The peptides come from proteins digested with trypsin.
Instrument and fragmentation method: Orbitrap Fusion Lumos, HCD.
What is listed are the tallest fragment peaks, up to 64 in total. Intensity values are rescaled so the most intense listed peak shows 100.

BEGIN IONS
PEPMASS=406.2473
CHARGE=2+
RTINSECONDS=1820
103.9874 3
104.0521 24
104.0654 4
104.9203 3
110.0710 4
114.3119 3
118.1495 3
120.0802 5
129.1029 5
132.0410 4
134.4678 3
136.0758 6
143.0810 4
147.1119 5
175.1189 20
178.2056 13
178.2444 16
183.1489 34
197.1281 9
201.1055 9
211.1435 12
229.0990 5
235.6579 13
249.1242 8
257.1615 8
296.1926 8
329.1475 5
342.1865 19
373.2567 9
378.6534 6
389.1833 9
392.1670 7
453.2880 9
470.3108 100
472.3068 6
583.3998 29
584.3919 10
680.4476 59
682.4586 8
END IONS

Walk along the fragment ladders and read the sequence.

Precursor neutral mass is 810.480 Da (m/z 406.2473, charge state 2+).

Here is the y series, read from the C-terminus and starting from water plus a proton (19.018):
y1 175.1189: +156.1011 = R
y3 373.2567: +198.1378 = a gap consistent with V + V
y4 470.3108: +97.0541 = P
y5 583.3998: +113.0890 = L/I
y6 680.4476: +97.0478 = P
Difference between MH+ and the last y ion: 131.04 = M

b-ion ladder, read starting at the N-terminus, from a single proton (1.007):
b2 229.0990: +228.0917 = perhaps D + L/I, or E + V, or M + P, or N + N (order unknown)
b3 342.1865: +113.0875 = L/I

These singly charged ions give only part of the sequence: MPLP[198.1378 Da]R. Each L may be isoleucine.

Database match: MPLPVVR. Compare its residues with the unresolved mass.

Gap 198.1378 -> VV (198.137)
Peptide mass: 810.479 Da (calculated).

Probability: 99%
Ion assignments:
- immonium M, 104.0521
- y1, 175.1189
- int PL-CO, 183.1489
- int PV, 197.1281
- a2, 201.1055
- int PL, 211.1435
- b2, 229.0990
- y4(2+), 235.6579
- y2-NH3, 257.1615
- b3, 342.1865
- y3, 373.2567
- y4-NH3, 453.2880
- y4, 470.3108
- y5, 583.3998
- y6, 680.4476